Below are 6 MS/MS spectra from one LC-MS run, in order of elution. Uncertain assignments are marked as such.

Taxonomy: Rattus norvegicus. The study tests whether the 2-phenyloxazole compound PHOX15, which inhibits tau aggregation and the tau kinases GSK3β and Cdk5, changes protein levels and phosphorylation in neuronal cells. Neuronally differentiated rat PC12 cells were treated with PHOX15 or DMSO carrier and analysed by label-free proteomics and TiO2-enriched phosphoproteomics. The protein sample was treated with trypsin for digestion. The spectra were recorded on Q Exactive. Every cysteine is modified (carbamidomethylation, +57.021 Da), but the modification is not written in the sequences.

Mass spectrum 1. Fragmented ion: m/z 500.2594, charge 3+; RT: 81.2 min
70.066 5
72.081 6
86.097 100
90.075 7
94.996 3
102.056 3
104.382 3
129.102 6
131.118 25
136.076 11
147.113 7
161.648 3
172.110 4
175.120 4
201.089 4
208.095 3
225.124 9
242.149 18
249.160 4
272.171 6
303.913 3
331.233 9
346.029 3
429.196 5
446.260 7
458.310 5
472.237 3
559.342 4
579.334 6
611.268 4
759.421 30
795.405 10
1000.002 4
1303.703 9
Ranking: no reliable match

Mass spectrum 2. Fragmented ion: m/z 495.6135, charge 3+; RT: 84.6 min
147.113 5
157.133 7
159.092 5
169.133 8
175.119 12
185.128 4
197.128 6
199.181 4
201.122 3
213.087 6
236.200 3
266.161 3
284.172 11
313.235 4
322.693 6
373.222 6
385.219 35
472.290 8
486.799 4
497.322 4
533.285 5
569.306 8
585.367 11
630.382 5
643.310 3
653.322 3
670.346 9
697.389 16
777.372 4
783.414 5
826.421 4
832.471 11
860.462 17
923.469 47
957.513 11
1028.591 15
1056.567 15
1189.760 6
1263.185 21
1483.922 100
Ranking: {"KDNIQAMVIVPTR": "60%", "none of these": "40%"}
Peak labels: y_1 175.12 | y_3 373.22 | y_4 472.29 | y_5 585.37 | b_6 670.35 | b_6-NH3 653.32
Likely co-fragmented peptide: RLDPSKYPVPENWLHK/4 at m/z 495.52, with y_1 147.11 | y_2 284.17 | b_3 385.22 | b_5 569.31 | y_6 826.42 | b_7 860.46 | y_7 923.47 | b_8 957.51

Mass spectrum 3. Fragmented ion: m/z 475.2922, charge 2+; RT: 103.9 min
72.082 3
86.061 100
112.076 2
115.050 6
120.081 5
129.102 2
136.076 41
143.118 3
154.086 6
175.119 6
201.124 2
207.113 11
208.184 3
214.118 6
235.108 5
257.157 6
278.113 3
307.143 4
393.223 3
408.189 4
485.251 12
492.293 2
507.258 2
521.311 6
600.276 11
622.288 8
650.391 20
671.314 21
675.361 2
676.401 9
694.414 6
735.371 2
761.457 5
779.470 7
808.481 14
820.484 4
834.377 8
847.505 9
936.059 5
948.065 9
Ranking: unidentified

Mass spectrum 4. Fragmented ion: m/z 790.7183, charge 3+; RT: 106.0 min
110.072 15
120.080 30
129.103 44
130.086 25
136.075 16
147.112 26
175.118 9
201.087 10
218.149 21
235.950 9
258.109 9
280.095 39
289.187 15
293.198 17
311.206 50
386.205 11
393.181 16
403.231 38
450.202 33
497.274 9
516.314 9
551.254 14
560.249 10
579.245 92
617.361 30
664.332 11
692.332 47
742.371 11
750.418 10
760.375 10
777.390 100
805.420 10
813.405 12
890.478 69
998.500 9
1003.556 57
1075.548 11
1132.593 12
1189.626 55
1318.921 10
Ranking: no reliable match

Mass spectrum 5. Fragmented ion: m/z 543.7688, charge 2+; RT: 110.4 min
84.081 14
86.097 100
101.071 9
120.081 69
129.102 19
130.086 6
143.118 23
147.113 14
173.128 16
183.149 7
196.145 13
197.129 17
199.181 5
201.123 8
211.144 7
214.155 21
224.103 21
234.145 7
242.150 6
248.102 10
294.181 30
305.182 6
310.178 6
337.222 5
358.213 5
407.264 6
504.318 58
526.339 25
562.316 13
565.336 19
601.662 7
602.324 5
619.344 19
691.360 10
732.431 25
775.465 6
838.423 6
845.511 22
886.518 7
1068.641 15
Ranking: no confident match

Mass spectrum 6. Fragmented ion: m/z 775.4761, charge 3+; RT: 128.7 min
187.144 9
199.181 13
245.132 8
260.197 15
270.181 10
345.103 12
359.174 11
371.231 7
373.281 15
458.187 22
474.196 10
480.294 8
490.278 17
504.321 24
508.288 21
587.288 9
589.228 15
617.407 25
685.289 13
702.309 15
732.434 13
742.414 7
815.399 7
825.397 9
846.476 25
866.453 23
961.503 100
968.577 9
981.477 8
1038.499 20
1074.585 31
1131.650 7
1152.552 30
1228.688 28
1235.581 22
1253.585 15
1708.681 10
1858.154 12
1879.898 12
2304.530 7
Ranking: unknown